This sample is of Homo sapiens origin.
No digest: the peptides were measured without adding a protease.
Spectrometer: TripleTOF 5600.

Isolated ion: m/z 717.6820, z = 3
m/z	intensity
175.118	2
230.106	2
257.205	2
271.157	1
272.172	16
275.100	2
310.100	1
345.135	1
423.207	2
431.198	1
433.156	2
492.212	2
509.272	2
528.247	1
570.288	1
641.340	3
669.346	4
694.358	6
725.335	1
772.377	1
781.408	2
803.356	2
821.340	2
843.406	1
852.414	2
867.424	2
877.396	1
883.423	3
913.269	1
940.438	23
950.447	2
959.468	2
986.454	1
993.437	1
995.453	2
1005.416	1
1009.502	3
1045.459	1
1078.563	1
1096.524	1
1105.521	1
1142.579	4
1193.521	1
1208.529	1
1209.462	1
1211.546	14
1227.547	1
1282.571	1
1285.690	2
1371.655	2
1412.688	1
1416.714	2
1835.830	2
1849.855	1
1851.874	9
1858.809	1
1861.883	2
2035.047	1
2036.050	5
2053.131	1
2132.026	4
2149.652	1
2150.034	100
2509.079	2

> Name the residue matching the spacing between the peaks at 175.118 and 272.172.
The two peaks differ by 97.054; this matches proline (P), residue mass 97.053.

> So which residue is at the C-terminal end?
Arginine, i.e. R.

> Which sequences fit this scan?
DTQFVRFDSDAASPRGEPR
How sure: 0.99

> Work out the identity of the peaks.
y1+ = 175.118, y2+ = 272.172, b3+ = 345.135, b4+ = 492.212, y10++ = 528.247, y6-NH3+ = 694.358, y14-NH3++ = 772.377, y7-NH3+ = 781.408, y8-NH3+ = 852.414, b16-NH3++ = 867.424, b7-NH3+ = 877.396, b17++ = 940.438, y17-NH3++ = 959.468, b8+ = 1009.502, b9+ = 1096.524, y11+ = 1142.579, b10-H2O+ = 1193.521, b10+ = 1211.546, b11+ = 1282.571, b17-H2O+ = 1861.883, y18+ = 2036.050

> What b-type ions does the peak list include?
b3, b4, b8, b9, b10, b11 and b17.